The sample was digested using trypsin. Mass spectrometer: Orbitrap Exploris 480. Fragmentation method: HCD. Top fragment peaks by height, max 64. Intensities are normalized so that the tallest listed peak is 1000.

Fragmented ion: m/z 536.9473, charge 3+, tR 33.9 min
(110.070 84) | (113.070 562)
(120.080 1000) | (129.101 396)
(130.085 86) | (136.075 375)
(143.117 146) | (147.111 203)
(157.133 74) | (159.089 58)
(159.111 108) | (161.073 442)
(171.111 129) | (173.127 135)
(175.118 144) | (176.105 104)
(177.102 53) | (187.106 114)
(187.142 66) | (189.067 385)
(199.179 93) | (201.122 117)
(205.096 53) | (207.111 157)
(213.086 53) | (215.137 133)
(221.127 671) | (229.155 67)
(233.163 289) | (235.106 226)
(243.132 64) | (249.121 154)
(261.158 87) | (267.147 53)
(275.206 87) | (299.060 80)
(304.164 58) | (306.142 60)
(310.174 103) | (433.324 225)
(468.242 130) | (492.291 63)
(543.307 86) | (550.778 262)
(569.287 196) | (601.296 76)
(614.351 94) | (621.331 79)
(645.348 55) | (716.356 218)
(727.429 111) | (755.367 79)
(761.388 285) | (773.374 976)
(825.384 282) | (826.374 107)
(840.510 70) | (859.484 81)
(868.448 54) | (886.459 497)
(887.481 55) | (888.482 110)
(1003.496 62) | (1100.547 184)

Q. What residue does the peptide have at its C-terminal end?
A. Lysine (K).

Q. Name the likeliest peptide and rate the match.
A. LFFTPDEQLQDKK
Chance of being right: 99%

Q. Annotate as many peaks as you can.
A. 120.080 is imm. F, 129.101 is y1-H2O, 130.085 is y1-NH3, 147.111 is y1, 187.106 is y3-NH3++, 233.163 is a2, 261.158 is b2, 275.206 is y2, 550.778 is y9++, 601.296 is y10++, 614.351 is y5-NH3, 888.482 is y7, 1003.496 is y8, 1100.547 is y9
Likely also present: GMLGFTGTYK (2+, m/z 537.77): 189.067 is b2, 310.174 is y2, 468.242 is y4, 569.287 is y5, 716.356 is y6, 773.374 is y7, 886.459 is y8